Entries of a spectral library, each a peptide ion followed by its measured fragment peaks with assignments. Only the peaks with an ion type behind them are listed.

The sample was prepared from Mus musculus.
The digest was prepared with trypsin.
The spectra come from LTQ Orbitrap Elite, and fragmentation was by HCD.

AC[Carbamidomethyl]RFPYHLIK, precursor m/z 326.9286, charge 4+
120.081 98 imm F
129.102 81 y1-H2O
130.086 64 y1-NH3
136.076 20 imm Y
147.113 72 y1
194.592 14 b3^2+
255.673 22 y4^2+
260.197 29 y2
364.235 17 int. HLI
373.281 27 y3
385.732 17 y6^2+
388.177 27 b3
398.183 18 b6^2+
411.891 26 y9^3+
414.214 24 int. YHL
464.208 100 int. C[Carbamidomethyl]RF
510.340 34 y4
511.267 12 int. PYHL
564.293 12 int. RFPY
673.403 18 y5
Confidence: 99%

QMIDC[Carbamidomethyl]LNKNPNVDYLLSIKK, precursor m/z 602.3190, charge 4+
129.102 63 y1-H2O
136.076 74 imm Y
147.113 19 y1
184.108 20 int. NP-CO
212.103 25 int. NP
232.111 11 a2
260.107 11 b2
275.208 28 y2
276.065 12 int. DC[Carbamidomethyl]
294.708 10 y5^2+
426.198 26 int. PNVD
430.586 13 y11^3+
432.782 14 y7^2+
470.208 20 b4-H2O
475.325 65 y4
490.295 11 y8^2+
550.256 22 b9-H2O^2+
588.409 100 y5
597.817 25 precursor-H2O^4+
598.068 31 precursor-NH3^4+
630.238 16 b5-H2O
645.377 45 y11^2+
655.803 24 b11-H2O^2+
656.304 27 b11-H2O^2+ 13C
678.694 14 y17^3+
701.493 52 y6
716.388 16 y18^3+
762.852 45 b13-H2O^2+
844.385 17 b14-H2O^2+
864.556 43 y7
979.584 63 y8
1078.650 17 y9
1100.490 20 b9-NH3
Confidence: 99%

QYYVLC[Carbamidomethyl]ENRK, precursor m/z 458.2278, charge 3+
129.102 24 y1-H2O
130.086 6 y1-NH3
133.043 14 imm C(cam)
136.076 100 imm Y
147.113 9 y1
185.165 13 int. VL-CO
209.132 4 y3^2+
213.160 5 int. VL
235.144 37 int. YV-CO
263.139 14 int. YV
264.136 12 a2
274.119 16 b2-H2O
292.129 4 b2
299.139 7 int. YY-CO
327.134 4 int. YY
345.155 5 y5-NH3^2+
353.669 29 y5^2+
410.211 57 y6^2+
417.257 18 y3
437.183 26 b3-H2O
452.224 34 precursor-H2O^3+
528.288 5 y4-H2O
529.276 5 y4-NH3
536.251 34 b4-H2O
541.277 26 y8^2+
546.300 41 y4
649.334 8 b5-H2O
688.320 4 y5-H2O
689.306 8 y5-NH3
706.330 71 y5
819.413 42 y6
918.484 7 y7
Confidence: 99%

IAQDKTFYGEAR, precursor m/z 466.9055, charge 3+
120.081 22 imm F
136.076 36 imm Y
157.134 67 a2
175.119 30 y1
185.128 38 b2
200.103 22 int. AQ
244.094 9 int. QD
244.130 23 int. DK
246.156 63 y2
315.131 11 int. AQD
375.199 9 y3
432.221 79 y4
486.252 19 y8^2+
543.766 17 y9^2+
544.269 23 y9^2+ 13C
595.284 78 y5
598.789 60 y10-H2O^2+
599.285 79 y10-NH3^2+
607.796 17 y10^2+
634.308 11 y11-H2O^2+
643.313 100 y11^2+
742.352 78 y6
804.429 7 b7
825.390 12 y7-H2O
843.399 94 y7
971.493 23 y8
1086.519 29 y9
Confidence: 99%